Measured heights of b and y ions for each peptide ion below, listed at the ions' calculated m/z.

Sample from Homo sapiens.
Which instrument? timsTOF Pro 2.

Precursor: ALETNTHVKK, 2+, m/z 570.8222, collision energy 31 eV
<pre>
275.21,"29" (y2)
314.17,"9" (b3)
374.28,"9" (y3)
415.22,"4" (b4)
511.34,"29" (y4)
529.26,"11" (b5)
612.38,"30" (y5)
630.31,"15" (b6)
726.43,"41" (y6)
767.37,"17" (b7)
827.47,"100" (y7)
866.44,"21" (b8)
956.52,"73" (y8)
994.53,"9" (b9)
1069.60,"3" (y9)
</pre>

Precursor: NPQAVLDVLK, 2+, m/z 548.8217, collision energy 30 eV
<pre>
260.20,"36" (y2)
340.16,"25" (b3)
359.27,"28" (y3)
411.20,"25" (b4)
474.29,"25" (y4)
510.27,"28" (b5)
587.38,"83" (y5)
623.35,"8" (b6)
686.44,"41" (y6)
738.38,"18" (b7)
757.48,"100" (y7)
837.45,"17" (b8)
885.54,"38" (y8)
950.53,"7" (b9)
982.59,"3" (y9)
</pre>

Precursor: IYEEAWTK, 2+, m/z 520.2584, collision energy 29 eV
<pre>
248.16,"2" (y2)
406.20,"9" (b3)
434.24,"22" (y3)
505.28,"10" (y4)
535.24,"11" (b4)
606.28,"5" (b5)
634.32,"28" (y5)
763.36,"100" (y6)
926.43,"48" (y7)
</pre>

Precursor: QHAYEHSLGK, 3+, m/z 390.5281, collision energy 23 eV
<pre>
266.12,"36" (b2)
271.16,"36" (y5++)
317.22,"39" (y3)
335.68,"51" (y6++)
337.16,"21" (b3)
404.25,"62" (y4)
417.21,"26" (y7++)
427.18,"63" (b7++)
452.73,"100" (y8++)
512.24,"51" (b9++)
521.26,"31" (y9++)
541.31,"23" (y5)
629.27,"13" (b5)
670.35,"28" (y6)
766.33,"17" (b6)
833.42,"11" (y7)
853.36,"12" (b7)
</pre>

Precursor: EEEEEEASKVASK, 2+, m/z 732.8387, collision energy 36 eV
<pre>
259.09,"71" (b2)
305.18,"85" (y3)
388.14,"100" (b3)
404.25,"61" (y4)
517.18,"68" (b4)
619.38,"86" (y6)
646.22,"42" (b5)
690.41,"47" (y7)
775.26,"53" (b6)
819.46,"51" (y8)
846.30,"92" (b7)
948.50,"72" (y9)
1077.54,"53" (y10)
1160.50,"39" (b10)
1206.58,"51" (y11)
1231.53,"67" (b11)
1318.56,"60" (b12)
</pre>

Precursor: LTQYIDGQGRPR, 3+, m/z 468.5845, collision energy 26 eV
<pre>
272.17,"11" (y2)
335.69,"35" (y6++)
393.20,"27" (y7++)
449.75,"34" (y8++)
485.29,"18" (y4)
506.26,"14" (b4)
531.28,"100" (y9++)
595.31,"59" (y10++)
613.35,"6" (y5)
615.32,"16" (b11++)
645.83,"25" (y11++)
670.37,"22" (y6)
734.37,"9" (b6)
785.40,"11" (y7)
791.39,"9" (b7)
898.49,"5" (y8)
</pre>

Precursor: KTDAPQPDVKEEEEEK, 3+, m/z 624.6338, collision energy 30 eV
<pre>
276.16,"50" (y2)
345.18,"8" (b3)
460.71,"67" (y7++)
510.25,"100" (y8++)
513.27,"28" (b5)
534.24,"36" (y4)
605.31,"31" (b11++)
616.29,"83" (y10++)
641.33,"68" (b6)
663.28,"7" (y5)
669.83,"52" (b12++)
728.84,"59" (y12++)
734.35,"50" (b13++)
764.36,"57" (y13++)
792.33,"56" (y6)
798.87,"39" (b14++)
821.88,"37" (y14++)
853.41,"87" (b8)
863.39,"50" (b15++)
872.40,"39" (y15++)
920.42,"17" (y7)
952.47,"21" (b9)
1019.49,"31" (y8)
1134.52,"31" (y9)
1231.57,"53" (y10)
</pre>

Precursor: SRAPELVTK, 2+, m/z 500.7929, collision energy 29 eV
<pre>
248.16,"31" (y2)
315.18,"44" (b3)
347.23,"53" (y3)
541.27,"56" (b5)
589.36,"30" (y5)
654.36,"100" (b6)
686.41,"28" (y6)
753.43,"92" (b7)
757.45,"5" (y7)
854.47,"61" (b8)
</pre>

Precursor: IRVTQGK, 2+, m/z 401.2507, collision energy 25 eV
<pre>
204.13,"36" (y2)
270.19,"36" (b2)
332.19,"18" (y3)
369.26,"46" (b3)
433.24,"30" (y4)
470.31,"60" (b4)
532.31,"28" (y5)
598.37,"42" (b5)
655.39,"100" (b6)
688.41,"53" (y6)
</pre>

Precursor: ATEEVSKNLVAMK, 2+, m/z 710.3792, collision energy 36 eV
<pre>
278.15,"71" (y2)
431.18,"48" (b4)
448.26,"43" (y4)
530.25,"100" (b5)
745.37,"39" (b7)
803.48,"14" (y7)
859.42,"36" (b8)
890.51,"55" (y8)
972.50,"38" (b9)
989.58,"65" (y9)
1071.57,"48" (b10)
1118.62,"35" (y10)
1142.61,"68" (b11)
</pre>

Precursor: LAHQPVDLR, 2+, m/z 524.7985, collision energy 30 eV
<pre>
288.20,"21" (y2)
322.19,"32" (b3)
502.30,"78" (y4)
547.30,"6" (b5)
599.35,"33" (y5)
727.41,"38" (y6)
761.39,"100" (b7)
864.47,"25" (y7)
874.48,"48" (b8)
935.51,"13" (y8)
</pre>

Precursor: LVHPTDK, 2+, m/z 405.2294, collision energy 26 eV
<pre>
262.14,"21" (y2)
350.22,"9" (b3)
363.19,"13" (y3)
460.24,"100" (y4)
597.30,"74" (y5)
663.35,"9" (b6)
696.37,"9" (y6)
</pre>

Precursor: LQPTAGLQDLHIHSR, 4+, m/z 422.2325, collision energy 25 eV
<pre>
242.15,"11" (b2)
262.15,"33" (y2)
325.18,"25" (y5++)
381.72,"47" (y6++)
399.21,"20" (y3)
439.24,"41" (y7++)
440.25,"35" (b4)
503.26,"33" (y8++)
512.29,"33" (y4)
568.31,"52" (b6)
588.32,"100" (y10++)
623.84,"32" (y11++)
649.35,"38" (y5)
674.36,"9" (y12++)
722.89,"22" (y13++)
762.44,"16" (y6)
877.46,"26" (y7)
1005.52,"11" (y8)
</pre>

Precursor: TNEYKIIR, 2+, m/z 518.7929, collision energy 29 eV
<pre>
216.10,"15" (b2)
288.20,"15" (y2)
345.14,"18" (b3)
401.29,"49" (y3)
508.20,"18" (b4)
529.38,"100" (y4)
636.30,"18" (b5)
692.45,"98" (y5)
749.38,"14" (b6)
821.49,"66" (y6)
862.47,"5" (b7)
935.53,"20" (y7)
</pre>